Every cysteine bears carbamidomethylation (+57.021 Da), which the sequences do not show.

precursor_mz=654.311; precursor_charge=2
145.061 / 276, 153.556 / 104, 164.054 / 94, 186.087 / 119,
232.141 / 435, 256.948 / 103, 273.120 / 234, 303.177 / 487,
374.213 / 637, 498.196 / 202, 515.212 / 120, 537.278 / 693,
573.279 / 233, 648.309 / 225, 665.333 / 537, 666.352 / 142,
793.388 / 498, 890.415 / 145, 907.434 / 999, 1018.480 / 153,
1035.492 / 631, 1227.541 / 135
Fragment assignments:
| m/z | ion |
|---|---|
| 907.434 | y8 |
| 537.278 | y5 |
| 374.213 | y4 |
| 1035.492 | y9 |
| 665.333 | y6 |
| 793.388 | y7 |
| 303.177 | y3 |
| 232.141 | y2 |
| 145.061 | b2 |
| 273.120 | b3 |
| 648.309 | y6-NH3 |
| 498.196 | b5-NH3 |
| 1018.480 | y9-NH3 |
| 890.415 | y8-NH3 |
| 515.212 | b5 |
| 186.087 | int. GQ |
Possible identities:
* SGQQNQQYAAGR (confidence 99%)
Modifications: none
Chemical formula: C52H82N20O20
Share of listed intensity explained: 89%
Backbone bonds with an ion: 9 of 11
Protein: Uncharacterized protein (RvY_15624-1, A0A1D1VWR4)
Location: 53-64
Protein's organism: Ramazzottius varieornatus
Specificity: one end was not made by the enzyme
Order taken from the database: S1-G2, G11-R12

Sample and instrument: The study covers Ramazzottius varieornatus and Hypsibius exemplaris. enzyme=trypsin. Spectra were recorded on Orbitrap Exploris 480 using HCD fragmentation.